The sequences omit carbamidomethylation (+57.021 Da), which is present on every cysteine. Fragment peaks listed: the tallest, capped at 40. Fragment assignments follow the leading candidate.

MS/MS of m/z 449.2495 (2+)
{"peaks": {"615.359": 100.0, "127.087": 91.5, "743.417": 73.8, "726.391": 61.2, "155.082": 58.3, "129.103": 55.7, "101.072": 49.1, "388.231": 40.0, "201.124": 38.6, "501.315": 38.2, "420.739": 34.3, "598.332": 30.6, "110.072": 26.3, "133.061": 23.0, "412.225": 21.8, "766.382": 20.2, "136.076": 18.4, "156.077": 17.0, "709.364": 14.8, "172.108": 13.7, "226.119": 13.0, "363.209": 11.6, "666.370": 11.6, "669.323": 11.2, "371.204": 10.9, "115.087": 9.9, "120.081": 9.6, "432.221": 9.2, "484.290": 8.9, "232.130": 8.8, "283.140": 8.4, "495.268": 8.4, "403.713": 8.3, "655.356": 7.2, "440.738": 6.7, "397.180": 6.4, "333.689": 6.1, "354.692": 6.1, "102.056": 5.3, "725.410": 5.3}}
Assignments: 615.359 y5; 127.087 a2; 743.417 y6; 726.391 y6-NH3; 155.082 b2; 101.072 imm. Q; 388.231 y3; 501.315 y4; 420.739 y7++; 598.332 y5-NH3; 133.061 y1; 412.225 y7-NH3++; 226.119 PQ internal; 666.370 b6; 371.204 y3-NH3; 484.290 y4-NH3; 232.130 y2; 283.140 b3; 440.738 prec-NH3++; 397.180 b4; 333.689 b6++
Leading candidate: GPQNIRVN
Estimated confidence: 0.99
Error: +1.8 ppm
Share of listed intensity explained: 70%
Cleavages seen: 7 of 7
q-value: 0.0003
Source protein: Peroxisomal 2,4-dienoyl-CoA reductase [(3E)-enoyl-CoA-producing] (DECR2, Q9NUI1)
Protein positions: 197-204
Measured neutral mass: 896.484 Da
Specificity: one end was not made by the enzyme
Residues the ladder does not order: none

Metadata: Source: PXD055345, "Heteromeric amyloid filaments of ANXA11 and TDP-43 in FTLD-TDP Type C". The sample was taken from Homo sapiens. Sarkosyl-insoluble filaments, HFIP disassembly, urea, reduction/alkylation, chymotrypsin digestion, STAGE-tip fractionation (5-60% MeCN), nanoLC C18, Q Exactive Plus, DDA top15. Sample details: material: prefrontal cortex, sarkosyl-insoluble filament extract; clinical group: FTLD-TDP type C; extract: sarkosyl-insoluble, chymotrypsin digest; fraction: 3. Proteins were digested with chymotrypsin. Peptides were fragmented with HCD and the spectra were recorded on Q Exactive Plus.